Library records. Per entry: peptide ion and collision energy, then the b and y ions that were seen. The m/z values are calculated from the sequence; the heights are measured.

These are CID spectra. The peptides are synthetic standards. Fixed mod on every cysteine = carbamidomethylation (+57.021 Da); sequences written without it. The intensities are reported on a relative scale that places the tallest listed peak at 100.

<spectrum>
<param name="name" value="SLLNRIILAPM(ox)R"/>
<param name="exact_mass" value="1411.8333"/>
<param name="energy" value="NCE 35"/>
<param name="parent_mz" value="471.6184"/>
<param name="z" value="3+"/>
<productMz>161.581 175.119 201.123 210.107 245.626 292.679 302.168 314.207 322.154 349.221 358.710 405.763 415.252 419.207 428.250 462.305 490.244 493.302 497.824 546.350 550.324 584.352 603.328 606.866 619.868 663.408 697.436 716.412 810.520 829.496 923.604 994.641</productMz>
<i>0.1 5.6 17.7 8.3 11.1 2.4 11.8 3.0 1.3 24.0 7.6 68.5 17.5 100.0 6.2 41.4 43.4 1.4 86.6 1.5 26.1 31.8 82.4 92.4 18.7 4.6 23.1 12.7 16.6 1.7 4.2 1.8</i>
<assignment>"y2²⁺" "y1" "b2" "y3²⁺" "y4²⁺" "b5²⁺" "y5²⁺" "b3" "y2" "b6²⁺" "y6²⁺" "b7²⁺" "y7²⁺" "y3" "b4" "b8²⁺" "y4" "y8²⁺" "b9²⁺" "b10²⁺" "y9²⁺" "b5" "y5" "y10²⁺" "b11²⁺" "y11²⁺" "b6" "y6" "b7" "y7" "b8" "b9"</assignment>
</spectrum>

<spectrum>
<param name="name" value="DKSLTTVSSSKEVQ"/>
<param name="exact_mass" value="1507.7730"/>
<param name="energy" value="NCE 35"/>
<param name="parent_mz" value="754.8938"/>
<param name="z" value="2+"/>
<productMz>244.129 246.145 331.161 373.208 375.187 432.227 444.245 460.240 503.282 533.275 545.293 567.804 589.817 590.314 632.325 633.333 646.341 677.346 681.859 697.380 745.409 764.378 832.441 863.447 919.473 964.495 1006.505 1065.542 1134.600 1178.626 1263.643 1265.658 1362.711 1393.753</productMz>
<i>4.4 1.9 3.7 1.1 1.2 2.1 10.1 0.7 4.9 1.1 10.3 2.2 1.5 11.3 14.4 9.8 10.6 13.1 100.0 33.6 37.1 24.8 10.9 15.2 11.4 22.3 6.5 21.1 9.9 6.9 9.2 15.6 16.0 0.1</i>
<assignment>"b2" "y2" "b3" "b7²⁺" "y3" "y8²⁺" "b4" "b9²⁺" "y4" "y10²⁺" "b5" "b11²⁺" "y11²⁺" "y5" "b12²⁺" "y12²⁺" "b6" "y6" "b13²⁺" "y13²⁺" "b7" "y7" "b8" "y8" "b9" "y9" "b10" "y10" "b11" "y11" "b12" "y12" "b13" "y13"</assignment>
</spectrum>

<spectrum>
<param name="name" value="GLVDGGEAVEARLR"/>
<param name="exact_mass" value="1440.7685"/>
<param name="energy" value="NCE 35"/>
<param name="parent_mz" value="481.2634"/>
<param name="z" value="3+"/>
<productMz>171.113 175.119 258.174 270.181 288.203 322.696 372.230 385.208 407.748 442.230 444.304 472.270 499.251 500.780 515.341 529.291 577.794 586.805 628.294 634.336 636.339 644.384 692.881 699.331 743.452 798.399 814.489 927.442 998.479 1000.553 1057.575</productMz>
<i>5.8 0.1 0.3 4.4 0.1 0.4 0.4 2.7 0.8 0.7 0.1 1.7 0.1 2.1 0.1 14.5 0.8 57.0 2.1 0.3 100.0 0.2 0.1 0.2 0.1 0.1 0.1 0.1 0.1 0.1 0.1</i>
<assignment>"b2" "y1" "y4²⁺" "b3" "y2" "y5²⁺" "y6²⁺" "b4" "y7²⁺" "b5" "y3" "y8²⁺" "b6" "y9²⁺" "y4" "y10²⁺" "b12²⁺" "y11²⁺" "b7" "b13²⁺" "y12²⁺" "y5" "y13²⁺" "b8" "y6" "b9" "y7" "b10" "b11" "y9" "y10"</assignment>
</spectrum>

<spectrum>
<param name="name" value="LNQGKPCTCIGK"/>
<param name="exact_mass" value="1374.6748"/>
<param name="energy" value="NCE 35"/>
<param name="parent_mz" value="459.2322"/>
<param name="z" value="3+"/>
<productMz>147.113 159.113 204.134 228.134 239.128 271.158 289.652 317.218 356.193 413.214 418.194 450.224 477.249 482.241 510.752 530.239 541.309 574.781 578.297 615.292 631.803 738.327 798.393 835.380 963.475 1020.497 1059.471</productMz>
<i>0.4 0.4 0.9 16.2 0.2 0.2 0.3 0.7 4.9 1.2 10.4 12.3 1.3 4.3 54.0 0.5 0.8 100.0 1.7 7.9 43.5 0.2 0.1 4.3 0.1 0.1 0.1</i>
<assignment>"y1" "y3²⁺" "y2" "b2" "y4²⁺" "b5²⁺" "y5²⁺" "y3" "b3" "b4" "y7²⁺" "b8²⁺" "y4" "y8²⁺" "y9²⁺" "b9²⁺" "b5" "y10²⁺" "y5" "b11²⁺" "y11²⁺" "y6" "b7" "y7" "y8" "y9" "b9"</assignment>
</spectrum>

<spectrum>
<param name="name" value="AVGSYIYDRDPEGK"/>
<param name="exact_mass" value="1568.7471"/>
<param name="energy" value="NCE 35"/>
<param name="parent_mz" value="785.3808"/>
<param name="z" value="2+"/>
<productMz>228.134 315.166 333.177 430.230 478.230 490.228 513.256 545.257 546.770 591.314 619.296 628.301 671.817 700.328 701.358 712.328 749.862 754.377 816.385 869.404 979.448 1025.505 1092.532 1140.532 1237.585 1255.595 1342.627 1366.627 1399.649 1423.649 1498.717</productMz>
<i>0.1 2.7 1.2 46.0 1.3 0.3 0.1 1.9 1.6 2.1 0.4 2.1 2.8 15.3 24.0 0.6 1.9 1.6 6.5 7.3 20.6 3.8 10.8 100.0 1.3 3.4 0.6 13.9 3.7 3.0 0.1</i>
<assignment>"b3" "b4" "y3" "y4" "b5" "y8²⁺" "b9²⁺" "y5" "y9²⁺" "b6" "b11²⁺" "y10²⁺" "y11²⁺" "y12²⁺" "y6" "b13²⁺" "y13²⁺" "b7" "y7" "b8" "y8" "b9" "y9" "b10" "b11" "y10" "y11" "b12" "y12" "b13" "y13"</assignment>
</spectrum>

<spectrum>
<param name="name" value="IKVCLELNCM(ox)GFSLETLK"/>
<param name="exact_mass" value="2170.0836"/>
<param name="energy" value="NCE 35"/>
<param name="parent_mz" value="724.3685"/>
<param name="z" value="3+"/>
<productMz>242.186 251.146 260.197 302.189 341.255 361.245 372.210 419.239 428.752 447.750 485.773 490.287 501.285 521.268 565.788 601.283 603.371 614.369 639.306 658.305 667.817 690.403 714.847 741.351 743.412 779.368 835.910 837.472 841.409 856.496 894.493 905.930 915.925 965.460 970.539 1012.996 1029.507 1041.529 1130.570 1201.559 1277.605 1315.602 1334.627 1481.695</productMz>
<i>2.8 1.6 2.6 2.1 4.1 9.3 2.0 4.6 3.0 2.4 4.3 15.2 13.6 8.7 8.1 64.8 21.2 17.1 23.5 57.9 18.3 56.1 100.0 10.5 21.0 14.0 12.0 15.8 4.2 29.3 58.3 8.1 7.7 39.3 23.1 5.6 5.8 22.3 6.3 7.0 0.6 2.9 1.2 0.5</i>
<assignment>"b2" "b4²⁺" "y2" "y5²⁺" "b3" "y3" "b6²⁺" "y7²⁺" "b7²⁺" "y8²⁺" "b8²⁺" "y4" "b4" "y9²⁺" "b9²⁺" "y10²⁺" "y5" "b5" "b10²⁺" "y11²⁺" "b11²⁺" "y6" "y12²⁺" "b12²⁺" "b6" "y13²⁺" "y14²⁺" "y7" "b14²⁺" "b7" "y8" "b15²⁺" "y15²⁺" "y16²⁺" "b8" "b17²⁺" "y17²⁺" "y9" "b9" "y10" "b10" "y11" "b11" "b12"</assignment>
</spectrum>

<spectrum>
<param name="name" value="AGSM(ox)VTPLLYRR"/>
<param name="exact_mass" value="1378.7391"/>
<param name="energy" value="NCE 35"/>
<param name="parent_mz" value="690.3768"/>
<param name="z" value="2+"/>
<productMz>216.098 331.220 363.133 409.256 459.780 462.202 494.283 509.314 563.249 603.321 607.367 626.348 720.452 773.386 817.504 886.470 918.552 1017.620 1049.534 1164.656 1205.635 1251.688 1308.709</productMz>
<i>4.4 8.3 14.7 71.3 27.6 28.5 21.7 31.9 34.6 28.5 19.7 100.0 10.8 5.1 57.3 9.3 31.0 10.9 5.9 0.8 51.7 12.1 1.9</i>
<assignment>"b3" "y2" "b4" "y6²⁺" "y7²⁺" "b5" "y3" "y8²⁺" "b6" "b11²⁺" "y4" "y10²⁺" "y5" "b8" "y6" "b9" "y7" "y8" "b10" "y9" "b11" "y10" "y11"</assignment>
</spectrum>

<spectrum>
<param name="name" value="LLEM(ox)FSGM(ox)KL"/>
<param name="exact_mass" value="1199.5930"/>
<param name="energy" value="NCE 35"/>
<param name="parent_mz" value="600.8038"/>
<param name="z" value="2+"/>
<productMz>227.175 260.197 276.147 349.681 356.218 407.232 423.198 464.254 487.720 503.253 535.256 544.262 551.286 650.322 698.354 737.354 794.375 845.390 941.411 974.432 1069.506 1087.516</productMz>
<i>27.6 24.7 2.2 1.0 12.2 7.9 1.2 42.6 58.1 35.5 59.4 43.7 50.3 23.3 42.3 19.7 6.0 44.3 49.4 100.0 7.2 6.3</i>
<assignment>"b2" "y2" "y5²⁺" "y6²⁺" "b3" "y3" "y7²⁺" "y4" "y8²⁺" "b4" "b9²⁺" "y9²⁺" "y5" "b5" "y6" "b6" "b7" "y7" "b8" "y8" "b9" "y9"</assignment>
</spectrum>

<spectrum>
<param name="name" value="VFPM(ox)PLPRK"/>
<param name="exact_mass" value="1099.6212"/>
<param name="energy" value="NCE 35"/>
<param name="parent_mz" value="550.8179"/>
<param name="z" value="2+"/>
<productMz>247.144 257.179 303.214 305.705 344.197 379.223 400.267 427.749 491.232 501.284 513.351 588.285 610.404 701.369 757.439 798.422 854.492 954.523 1001.560</productMz>
<i>3.0 0.2 0.2 0.4 0.3 1.0 0.8 100.0 1.7 3.8 0.1 0.1 9.8 0.7 0.9 0.3 6.8 4.8 0.1</i>
<assignment>"b2" "y4²⁺" "y2" "y5²⁺" "b3" "y6²⁺" "y3" "y7²⁺" "b4" "y8²⁺" "y4" "b5" "y5" "b6" "y6" "b7" "y7" "b8" "y8"</assignment>
</spectrum>

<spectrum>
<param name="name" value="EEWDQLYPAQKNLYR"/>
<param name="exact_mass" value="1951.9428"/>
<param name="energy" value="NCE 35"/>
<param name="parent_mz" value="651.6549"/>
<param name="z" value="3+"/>
<productMz>259.092 338.182 347.206 411.235 445.172 446.754 451.266 495.280 560.199 565.309 576.812 633.354 688.257 693.404 697.383 754.896 801.341 821.463 847.936 889.923 892.500 912.457 964.405 989.553</productMz>
<i>1.1 1.4 1.0 0.4 0.3 1.6 0.7 100.0 5.2 1.9 70.0 32.2 0.7 0.1 14.0 24.1 1.8 0.3 20.1 0.5 0.1 0.7 2.4 0.4</i>
<assignment>"b2" "y2" "y5²⁺" "y6²⁺" "b3" "y7²⁺" "y3" "y8²⁺" "b4" "y4" "y9²⁺" "y10²⁺" "b5" "y5" "y11²⁺" "y12²⁺" "b6" "y6" "y13²⁺" "b14²⁺" "y7" "y14²⁺" "b7" "y8"</assignment>
</spectrum>

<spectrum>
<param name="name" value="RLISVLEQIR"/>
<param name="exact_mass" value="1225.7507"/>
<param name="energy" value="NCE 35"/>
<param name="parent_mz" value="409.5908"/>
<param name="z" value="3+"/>
<productMz>175.119 192.142 208.634 270.192 273.156 285.192 288.203 329.698 341.734 379.232 383.277 416.262 470.285 470.309 479.290 526.827 545.304 569.377 658.388 682.461 757.457 811.504 939.562</productMz>
<i>11.7 0.2 2.4 1.0 14.5 7.2 14.6 58.7 61.1 5.4 4.4 29.9 22.9 22.9 1.2 6.3 81.0 100.0 19.7 16.8 0.2 0.9 1.1</i>
<assignment>"y1" "b3²⁺" "y3²⁺" "b2" "y4²⁺" "b5²⁺" "y2" "y5²⁺" "b6²⁺" "y6²⁺" "b3" "y3" "b8²⁺" "b4" "y8²⁺" "b9²⁺" "y4" "b5" "y5" "b6" "y6" "b7" "b8"</assignment>
</spectrum>

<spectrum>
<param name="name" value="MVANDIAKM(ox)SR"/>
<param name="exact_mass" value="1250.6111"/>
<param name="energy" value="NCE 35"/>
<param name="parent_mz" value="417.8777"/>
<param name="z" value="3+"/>
<productMz>131.579 175.119 205.097 231.116 262.151 269.144 302.153 304.663 361.205 409.186 422.223 475.740 495.741 511.258 531.223 537.281 539.257 560.793 608.318 644.307 715.344 721.403 843.439</productMz>
<i>0.1 0.9 0.2 13.0 0.1 0.4 0.8 1.0 3.6 3.3 0.1 3.3 0.2 100.0 1.1 0.7 0.7 63.8 0.9 0.1 0.1 0.4 0.1</i>
<assignment>"y2²⁺" "y1" "y3²⁺" "b2" "y2" "y4²⁺" "b3" "y5²⁺" "y6²⁺" "y3" "b8²⁺" "y8²⁺" "b9²⁺" "y9²⁺" "b5" "y4" "b10²⁺" "y10²⁺" "y5" "b6" "b7" "y6" "b8"</assignment>
</spectrum>

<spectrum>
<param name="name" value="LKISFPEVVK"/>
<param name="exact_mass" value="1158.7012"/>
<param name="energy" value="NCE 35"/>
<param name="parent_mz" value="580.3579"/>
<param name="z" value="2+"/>
<productMz>242.186 246.181 286.176 295.189 343.715 345.250 355.270 403.226 408.237 442.302 457.771 459.768 474.292 507.305 523.816 571.345 589.371 686.424 718.413 805.445 815.466 914.535 918.529 1013.603 1046.625</productMz>
<i>27.1 1.4 0.1 0.1 0.1 1.9 19.3 0.1 0.1 5.7 0.5 1.0 0.7 0.2 23.9 33.9 4.5 0.5 14.7 60.2 1.9 2.3 100.0 5.9 0.2</i>
<assignment>"b2" "y2" "y5²⁺" "b5²⁺" "b6²⁺" "y3" "b3" "y7²⁺" "b7²⁺" "b4" "b8²⁺" "y8²⁺" "y4" "b9²⁺" "y9²⁺" "y5" "b5" "b6" "y6" "y7" "b7" "b8" "y8" "b9" "y9"</assignment>
</spectrum>

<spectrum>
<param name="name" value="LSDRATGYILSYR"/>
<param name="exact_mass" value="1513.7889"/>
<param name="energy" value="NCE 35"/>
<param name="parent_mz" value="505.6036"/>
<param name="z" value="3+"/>
<productMz>175.119 201.123 213.111 236.629 269.653 272.148 316.150 322.672 326.195 338.182 351.182 407.727 425.214 432.714 436.237 472.251 486.761 489.256 522.280 538.298 543.289 545.798 589.314 600.330 644.336 651.382 657.844 701.358 701.360 814.446 864.421 871.467 972.515 977.505 1090.589</productMz>
<i>3.3 3.5 0.7 0.7 14.4 1.3 0.8 3.0 12.4 11.8 1.6 3.3 64.3 32.2 4.3 3.6 6.3 69.0 1.8 100.0 1.8 29.0 4.8 3.0 5.7 21.6 14.4 14.8 14.8 1.6 34.2 1.8 0.1 15.1 0.1</i>
<assignment>"y1" "b2" "y3²⁺" "b4²⁺" "y4²⁺" "b5²⁺" "b3" "b6²⁺" "y5²⁺" "y2" "b7²⁺" "y6²⁺" "y3" "b8²⁺" "y7²⁺" "b4" "y8²⁺" "b9²⁺" "y9²⁺" "y4" "b5" "b10²⁺" "b11²⁺" "y10²⁺" "b6" "y5" "y11²⁺" "b7" "y12²⁺" "y6" "b8" "y7" "y8" "b9" "b10"</assignment>
</spectrum>